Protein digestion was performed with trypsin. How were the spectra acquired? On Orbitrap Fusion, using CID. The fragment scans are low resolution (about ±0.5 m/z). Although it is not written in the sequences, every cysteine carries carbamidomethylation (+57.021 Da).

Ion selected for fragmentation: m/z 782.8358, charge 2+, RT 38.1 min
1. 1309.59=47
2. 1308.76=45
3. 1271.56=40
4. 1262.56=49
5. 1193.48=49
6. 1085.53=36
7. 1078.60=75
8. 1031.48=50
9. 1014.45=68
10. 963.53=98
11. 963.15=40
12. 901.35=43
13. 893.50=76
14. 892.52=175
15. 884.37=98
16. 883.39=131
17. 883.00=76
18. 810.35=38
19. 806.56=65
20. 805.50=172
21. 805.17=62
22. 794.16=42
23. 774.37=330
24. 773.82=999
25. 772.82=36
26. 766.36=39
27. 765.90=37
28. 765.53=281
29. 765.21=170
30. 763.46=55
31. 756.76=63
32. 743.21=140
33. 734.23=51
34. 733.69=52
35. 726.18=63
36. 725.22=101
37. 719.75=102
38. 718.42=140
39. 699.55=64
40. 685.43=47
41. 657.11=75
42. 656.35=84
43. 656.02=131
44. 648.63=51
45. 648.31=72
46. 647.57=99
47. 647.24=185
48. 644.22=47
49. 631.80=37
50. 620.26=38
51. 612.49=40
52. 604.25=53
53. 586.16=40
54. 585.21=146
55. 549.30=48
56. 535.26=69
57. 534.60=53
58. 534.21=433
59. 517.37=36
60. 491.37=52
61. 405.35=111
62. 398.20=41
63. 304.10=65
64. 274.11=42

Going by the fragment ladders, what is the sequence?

With a charge of 2+, the precursor at m/z 782.8358 amounts to 1563.657 Da as a neutral molecule.

Beginning at water plus a proton (19.018), read the y ions from the C-terminus:
y2 304.10: +285.08 = possibly E + R, or V + W (order not shown)
y3 405.35: +101.25 = T
y4 534.21: +128.86 = E
y5 647.24: +113.03 = L/I
y6 718.42: +71.18 = A
y7 805.50: +87.08 = S
y8 892.52: +87.02 = S
y9 963.53: +71.01 = A
y10 1078.60: +115.07 = D
y12 1308.76: +230.16 = possibly D + D, or E + T, or M + V (order not shown)
Last y ion to MH+: 255.90 = maybe K/Q + K/Q

What the steps support is {255.90}{230.16}DASSALET{285.08}; they leave the rest open. I and L are not distinguished.

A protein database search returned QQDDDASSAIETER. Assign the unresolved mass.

- QQ: calculated 256.117, observed 255.90
- DD: calculated 230.054, observed 230.16
- ER: calculated 285.144, observed 285.08
Total: 1563.665 Da calculated, 1563.657 Da from the precursor.

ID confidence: 0.99
Labelled peaks: 304.10 is y2, 405.35 is y3, 534.21 is y4, 647.24 is y5, 718.42 is y6, 805.50 is y7, 892.52 is y8, 963.53 is y9, 1078.60 is y10, 1308.76 is y12, 1031.48 is b10, 517.37 is y4-NH3, 585.21 is b5-NH3, 656.35 is b6-NH3, 901.35 is b9-NH3, 1014.45 is b10-NH3, 773.82 is parent-H2O++, 586.16 is b5-NH3 isotope, 806.56 is y7 isotope, 893.50 is y8 isotope